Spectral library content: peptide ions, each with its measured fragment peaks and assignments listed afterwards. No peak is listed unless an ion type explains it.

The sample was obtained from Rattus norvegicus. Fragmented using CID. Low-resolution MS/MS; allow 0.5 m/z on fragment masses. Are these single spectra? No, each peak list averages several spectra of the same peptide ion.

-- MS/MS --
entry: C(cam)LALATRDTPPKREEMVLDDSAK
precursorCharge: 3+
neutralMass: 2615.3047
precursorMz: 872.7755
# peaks
305.20,5 "y3"
420.30,9 "y4"
805.60,3 "b14++"
807.90,5 "y14++"
849.70,16 "y15-H2O++ or y15-NH3++"
858.70,100 "y15++"
861.20,11 "b15-H2O++ or y8-NH3"
901.40,61 "b8"
902.40,28 "b8 13C"
1002.40,4 "b9"
1041.80,4 "b18++"
1099.30,48 "b19++"
1148.00,8 "b20-NH3++ or b20-H2O++"
1156.90,35 "b20++"
1200.10,5 "b21++"
1235.80,19 "b22++"
Probability: 0.98